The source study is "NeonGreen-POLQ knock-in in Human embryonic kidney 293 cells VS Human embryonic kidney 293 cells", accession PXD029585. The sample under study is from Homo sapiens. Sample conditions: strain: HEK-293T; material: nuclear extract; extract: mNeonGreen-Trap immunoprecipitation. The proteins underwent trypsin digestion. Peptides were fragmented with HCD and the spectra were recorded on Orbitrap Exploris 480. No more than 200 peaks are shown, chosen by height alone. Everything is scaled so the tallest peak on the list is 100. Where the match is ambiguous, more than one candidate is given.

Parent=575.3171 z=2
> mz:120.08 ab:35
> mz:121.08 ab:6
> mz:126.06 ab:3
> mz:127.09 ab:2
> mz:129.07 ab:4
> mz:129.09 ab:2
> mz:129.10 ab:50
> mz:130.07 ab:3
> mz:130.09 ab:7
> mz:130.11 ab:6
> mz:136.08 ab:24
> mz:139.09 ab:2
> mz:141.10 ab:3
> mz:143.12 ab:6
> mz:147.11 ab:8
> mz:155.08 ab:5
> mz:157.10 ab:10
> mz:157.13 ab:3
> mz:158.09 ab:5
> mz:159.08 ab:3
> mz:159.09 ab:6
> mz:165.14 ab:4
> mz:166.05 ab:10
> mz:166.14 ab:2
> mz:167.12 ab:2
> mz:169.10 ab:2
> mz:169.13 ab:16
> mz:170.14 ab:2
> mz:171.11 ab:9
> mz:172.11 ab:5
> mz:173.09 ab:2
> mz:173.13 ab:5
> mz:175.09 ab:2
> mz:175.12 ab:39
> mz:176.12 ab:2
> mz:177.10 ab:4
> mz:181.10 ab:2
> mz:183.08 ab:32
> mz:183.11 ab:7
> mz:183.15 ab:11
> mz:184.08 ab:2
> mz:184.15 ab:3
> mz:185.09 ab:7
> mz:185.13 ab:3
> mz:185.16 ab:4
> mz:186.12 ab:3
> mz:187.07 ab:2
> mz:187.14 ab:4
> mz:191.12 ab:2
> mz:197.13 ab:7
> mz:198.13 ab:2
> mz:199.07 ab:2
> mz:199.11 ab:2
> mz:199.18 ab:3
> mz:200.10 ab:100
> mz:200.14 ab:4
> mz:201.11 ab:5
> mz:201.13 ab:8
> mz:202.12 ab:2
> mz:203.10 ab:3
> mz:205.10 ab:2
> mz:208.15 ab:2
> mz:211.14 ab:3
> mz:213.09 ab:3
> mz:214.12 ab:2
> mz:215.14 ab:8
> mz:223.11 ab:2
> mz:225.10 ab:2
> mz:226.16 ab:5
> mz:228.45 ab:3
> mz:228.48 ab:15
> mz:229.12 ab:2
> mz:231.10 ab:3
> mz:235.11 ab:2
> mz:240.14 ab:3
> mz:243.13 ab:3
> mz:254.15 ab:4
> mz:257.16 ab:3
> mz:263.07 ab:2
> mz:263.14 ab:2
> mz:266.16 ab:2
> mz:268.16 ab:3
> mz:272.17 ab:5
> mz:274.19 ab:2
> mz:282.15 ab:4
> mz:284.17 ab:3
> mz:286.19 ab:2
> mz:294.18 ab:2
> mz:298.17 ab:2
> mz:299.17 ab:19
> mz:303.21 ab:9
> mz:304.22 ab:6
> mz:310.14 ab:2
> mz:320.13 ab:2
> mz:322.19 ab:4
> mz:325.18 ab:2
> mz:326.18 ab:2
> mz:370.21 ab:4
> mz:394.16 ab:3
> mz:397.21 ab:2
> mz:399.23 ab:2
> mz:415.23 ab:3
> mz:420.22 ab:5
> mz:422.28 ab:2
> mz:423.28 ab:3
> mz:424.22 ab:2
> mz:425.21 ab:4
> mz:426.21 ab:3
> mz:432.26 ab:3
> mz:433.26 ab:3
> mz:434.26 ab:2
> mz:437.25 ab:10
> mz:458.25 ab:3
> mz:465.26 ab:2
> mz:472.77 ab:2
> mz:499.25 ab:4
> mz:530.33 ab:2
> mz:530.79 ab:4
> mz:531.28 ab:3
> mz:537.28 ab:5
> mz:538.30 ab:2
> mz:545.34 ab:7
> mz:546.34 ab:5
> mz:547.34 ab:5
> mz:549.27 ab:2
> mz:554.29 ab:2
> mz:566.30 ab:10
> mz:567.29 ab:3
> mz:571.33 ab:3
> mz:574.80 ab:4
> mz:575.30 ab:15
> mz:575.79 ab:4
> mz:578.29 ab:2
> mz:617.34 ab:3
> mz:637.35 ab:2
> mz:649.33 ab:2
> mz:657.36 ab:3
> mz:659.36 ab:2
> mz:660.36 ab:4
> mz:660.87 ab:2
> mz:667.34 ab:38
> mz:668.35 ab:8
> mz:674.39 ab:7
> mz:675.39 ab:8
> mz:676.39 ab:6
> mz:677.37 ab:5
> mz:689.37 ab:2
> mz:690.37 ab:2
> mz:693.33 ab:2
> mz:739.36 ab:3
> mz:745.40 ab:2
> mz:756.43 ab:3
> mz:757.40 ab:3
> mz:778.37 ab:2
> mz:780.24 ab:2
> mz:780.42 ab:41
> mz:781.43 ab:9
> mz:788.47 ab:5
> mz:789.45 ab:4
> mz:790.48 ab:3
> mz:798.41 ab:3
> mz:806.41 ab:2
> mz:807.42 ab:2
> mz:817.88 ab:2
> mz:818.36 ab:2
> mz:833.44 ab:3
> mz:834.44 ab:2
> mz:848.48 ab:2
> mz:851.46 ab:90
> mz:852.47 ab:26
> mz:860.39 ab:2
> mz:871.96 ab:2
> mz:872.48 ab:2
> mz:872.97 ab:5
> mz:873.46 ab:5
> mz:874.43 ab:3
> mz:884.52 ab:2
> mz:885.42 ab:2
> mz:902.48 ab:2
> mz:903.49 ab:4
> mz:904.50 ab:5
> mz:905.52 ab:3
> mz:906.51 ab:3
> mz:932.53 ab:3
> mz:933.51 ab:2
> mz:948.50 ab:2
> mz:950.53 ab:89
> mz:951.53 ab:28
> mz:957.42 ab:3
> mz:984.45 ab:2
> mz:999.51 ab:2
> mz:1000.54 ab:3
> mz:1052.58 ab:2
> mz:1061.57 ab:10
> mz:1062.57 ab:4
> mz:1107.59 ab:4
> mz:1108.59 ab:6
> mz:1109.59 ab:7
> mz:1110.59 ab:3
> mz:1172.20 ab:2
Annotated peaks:
175.12 y1 +R
274.19 y2 +V
437.25 y3 +Y
667.34 y5 +TE
780.42 y6 +L
851.46 y7 +A
950.53 y8 +V
200.10 b2 +AQ
299.17 b3 +V
370.21 b4 +A
158.09 y1-NH3
257.16 y2-NH3
420.22 y3-NH3
549.27 y4-NH3
649.33 y5-H2O
932.53 y8-H2O
933.51 y8-NH3
530.79 y9-H2O²⁺
531.28 y9-NH3²⁺
183.08 b2-NH3
282.15 b3-NH3
172.11 a2
143.12 internal-VA-CO
157.13 internal-AL-CO
171.11 internal-VA
185.13 internal-AL
187.14 internal-LT-CO
197.13 internal-LT-H2O
203.10 internal-TE-CO
213.09 internal-TE-H2O
215.14 internal-LT
231.10 internal-TE
263.14 internal-YV
394.16 internal-TEY
136.08 immonium Y
176.12 y1 13C
184.08 b2-NH3 13C
198.13 internal-LT-H2O 13C
201.11 b2 13C
668.35 y5 13C
781.43 y6 13C
852.47 y7 13C
951.53 y8 13C
What it could be:
* AQVALTEYVR (prob. 99%)
PTMs: none
Chemical formula: C51H84N14O16
Theoretical neutral mass: 1148.6190 Da
Explained intensity: 50%
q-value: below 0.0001
Organism: Homo sapiens
Observed mass: 1148.620 Da